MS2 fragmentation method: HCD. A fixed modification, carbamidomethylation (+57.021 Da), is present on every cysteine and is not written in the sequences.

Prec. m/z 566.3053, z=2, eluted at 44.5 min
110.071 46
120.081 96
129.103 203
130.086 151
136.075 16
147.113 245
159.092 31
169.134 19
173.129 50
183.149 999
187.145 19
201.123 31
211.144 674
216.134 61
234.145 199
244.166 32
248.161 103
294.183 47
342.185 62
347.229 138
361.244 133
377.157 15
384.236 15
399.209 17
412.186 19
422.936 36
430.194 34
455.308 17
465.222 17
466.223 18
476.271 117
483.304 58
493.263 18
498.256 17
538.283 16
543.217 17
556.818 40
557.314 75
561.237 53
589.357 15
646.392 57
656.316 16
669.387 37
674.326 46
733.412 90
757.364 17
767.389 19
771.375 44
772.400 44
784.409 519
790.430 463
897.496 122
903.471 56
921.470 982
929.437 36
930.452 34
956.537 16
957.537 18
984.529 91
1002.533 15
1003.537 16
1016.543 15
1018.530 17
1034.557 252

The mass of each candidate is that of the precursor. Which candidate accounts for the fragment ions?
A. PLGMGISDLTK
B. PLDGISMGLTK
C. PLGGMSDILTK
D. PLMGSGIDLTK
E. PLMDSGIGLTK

D, peptide PLMGSGIDLTK.

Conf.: 99%
Annotated peaks:
* 183.15 = a2+
* 921.47 = y9+
* 211.14 = b2+
* 790.43 = y8+
* 1034.56 = y10+
* 147.11 = y1+
* 129.10 = y1-H2O+
* 130.09 = y1-NH3+
* 361.24 = y3+
* 476.27 = y4+
* 248.16 = y2+
* 733.41 = y7+
* 342.19 = b3+
* 903.47 = y9-H2O+
* 771.38 = b8+
* 399.21 = b4+
* 589.36 = y5+
* 1016.54 = y10-H2O+